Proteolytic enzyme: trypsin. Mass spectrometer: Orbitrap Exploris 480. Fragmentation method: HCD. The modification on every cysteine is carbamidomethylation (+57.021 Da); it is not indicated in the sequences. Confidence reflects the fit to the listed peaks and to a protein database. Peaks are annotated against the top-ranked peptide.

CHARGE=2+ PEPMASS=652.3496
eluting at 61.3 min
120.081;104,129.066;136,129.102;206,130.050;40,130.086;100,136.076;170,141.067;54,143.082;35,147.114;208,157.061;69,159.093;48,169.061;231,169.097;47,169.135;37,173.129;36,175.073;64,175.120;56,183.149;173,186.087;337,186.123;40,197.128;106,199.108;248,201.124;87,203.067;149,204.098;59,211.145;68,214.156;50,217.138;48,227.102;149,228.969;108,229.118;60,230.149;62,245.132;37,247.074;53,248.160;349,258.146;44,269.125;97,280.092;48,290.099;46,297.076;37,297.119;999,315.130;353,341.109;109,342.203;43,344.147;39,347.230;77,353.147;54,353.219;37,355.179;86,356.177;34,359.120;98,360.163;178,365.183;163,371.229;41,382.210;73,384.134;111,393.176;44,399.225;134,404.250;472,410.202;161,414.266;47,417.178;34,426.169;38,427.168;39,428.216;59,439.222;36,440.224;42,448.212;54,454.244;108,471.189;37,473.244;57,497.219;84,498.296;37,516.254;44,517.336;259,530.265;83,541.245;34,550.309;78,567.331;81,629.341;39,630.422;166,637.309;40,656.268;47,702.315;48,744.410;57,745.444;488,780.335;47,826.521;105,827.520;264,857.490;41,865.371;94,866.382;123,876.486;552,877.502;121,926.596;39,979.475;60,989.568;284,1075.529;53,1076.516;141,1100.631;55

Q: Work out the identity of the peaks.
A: {"y1": 147.114, "y2": 248.160, "y3": 347.230, "y4": 404.250, "y5": 517.336, "y6": 630.422, "y7": 745.444, "y8": 876.486, "y9": 989.568, "b3": 315.130, "b4": 428.216, "y1-H2O": 129.102, "y1-NH3": 130.086, "y2-H2O": 230.149, "y10-H2O²⁺": 550.309, "b2-H2O": 169.061, "b3-H2O": 297.119, "b4-H2O": 410.202, "b5-H2O": 541.245, "b6-H2O": 656.268, "int. VT-CO": 173.129, "int. GQ": 186.087, "int. VT": 201.124, "int. LM-CO": 217.138, "int. DI": 229.118, "int. LM": 245.132, "int. MD": 247.074, "int. GVT": 258.146, "int. DII": 342.203, "int. IGVT": 371.229, "int. DIIG": 399.225, "int. LMDI": 473.244}

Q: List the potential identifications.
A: EGQLMDIIGVTK
Est. probability: 0.99
Not ruled out: none

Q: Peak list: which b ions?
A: b3 and b4.